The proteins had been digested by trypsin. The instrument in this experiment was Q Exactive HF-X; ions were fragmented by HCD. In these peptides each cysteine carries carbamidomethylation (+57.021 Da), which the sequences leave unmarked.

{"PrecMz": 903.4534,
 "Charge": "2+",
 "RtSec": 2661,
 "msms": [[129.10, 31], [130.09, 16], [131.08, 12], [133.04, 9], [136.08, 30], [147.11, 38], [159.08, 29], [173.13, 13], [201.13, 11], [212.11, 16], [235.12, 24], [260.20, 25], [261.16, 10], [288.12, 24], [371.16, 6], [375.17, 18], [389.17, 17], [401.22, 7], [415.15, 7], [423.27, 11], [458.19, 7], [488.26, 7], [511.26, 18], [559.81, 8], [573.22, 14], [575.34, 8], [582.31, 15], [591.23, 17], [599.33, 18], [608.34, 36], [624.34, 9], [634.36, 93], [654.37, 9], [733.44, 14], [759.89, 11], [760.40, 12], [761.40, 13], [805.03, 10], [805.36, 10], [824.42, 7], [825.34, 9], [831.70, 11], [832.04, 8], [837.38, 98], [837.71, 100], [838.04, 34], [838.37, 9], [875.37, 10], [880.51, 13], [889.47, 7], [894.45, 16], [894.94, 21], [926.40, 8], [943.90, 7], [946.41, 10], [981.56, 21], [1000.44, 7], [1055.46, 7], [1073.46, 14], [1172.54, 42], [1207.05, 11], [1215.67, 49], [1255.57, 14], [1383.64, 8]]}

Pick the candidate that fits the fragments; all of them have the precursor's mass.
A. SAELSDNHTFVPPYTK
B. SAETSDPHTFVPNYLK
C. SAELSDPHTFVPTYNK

SAETSDPHTFVPNYLK, option B.

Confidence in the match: 0.99
Interpreted peaks:
634.36 y5
1215.67 y10
1172.54 b11
147.11 y1
608.34 y10^2
129.10 y1-18
136.08 imm(Y)
159.08 b2
260.20 y2
288.12 b3
235.12 int PH
894.94 precursor-17^2
981.56 y8
375.17 int PNY
599.33 y10-18^2
389.17 b4
591.23 b6
212.11 int PN
130.09 y1-17
894.45 precursor-18^2
582.31 int PHTFV
733.44 y6
573.22 b6-18
1073.46 b10
880.51 y7
760.40 y13^2+i
131.08 a2
759.89 y13^2
423.27 y3
825.34 b8
926.40 b9
559.81 y9^2
1383.64 b13
458.19 b5-18
824.42 y14^2
1055.46 b10-18
488.26 int PNYL
371.16 b4-18